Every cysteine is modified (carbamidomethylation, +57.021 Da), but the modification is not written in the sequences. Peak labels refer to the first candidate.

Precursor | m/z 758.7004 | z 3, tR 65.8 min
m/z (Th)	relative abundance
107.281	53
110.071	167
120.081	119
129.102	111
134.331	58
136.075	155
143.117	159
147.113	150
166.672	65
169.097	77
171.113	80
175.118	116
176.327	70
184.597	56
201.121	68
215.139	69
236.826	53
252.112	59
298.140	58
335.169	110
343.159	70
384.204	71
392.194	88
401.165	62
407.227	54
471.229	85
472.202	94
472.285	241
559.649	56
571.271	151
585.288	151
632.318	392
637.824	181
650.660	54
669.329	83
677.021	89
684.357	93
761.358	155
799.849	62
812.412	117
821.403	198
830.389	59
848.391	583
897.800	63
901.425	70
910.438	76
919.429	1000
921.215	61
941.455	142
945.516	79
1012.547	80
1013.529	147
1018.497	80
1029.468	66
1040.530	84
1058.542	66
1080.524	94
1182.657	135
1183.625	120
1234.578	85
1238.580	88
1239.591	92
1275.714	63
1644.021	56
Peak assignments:
175.118	y1
472.285	y4
632.318	y5
761.358	y6
848.391	y7
919.429	y8
1018.497	y9
1234.578	y11
171.113	b2
343.159	b4
472.202	b5
571.271	b6
684.357	b7
812.412	b8
941.455	b9
1040.530	b10
830.389	y7-H2O
901.425	y8-H2O
1238.580	b12-H2O
143.117	a2
201.121	int(TV)
401.165	int(GDEV)
1239.591	b12-H2O M+1
Matches:
  VAGDEVIQEVDTVASECPSLR (very high, 99%)
Mods: only the fixed ones; Elemental formula: C94H156N26O37S; Calculated monoisotopic mass: 2273.0845 Da; Residues the ladder does not order: V1-A2, G3-D4, D11-T12, P18-L20

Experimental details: Sample origin: Homo sapiens. Recorded for this sample: clinical group: histologically normal; time: adult; material: kidney; extract: SDS-PAGE gel protein fractionation; method: gel fractionation, LTQ Orbitrap Velos; fraction: 15. Precursor fragmentation: HCD.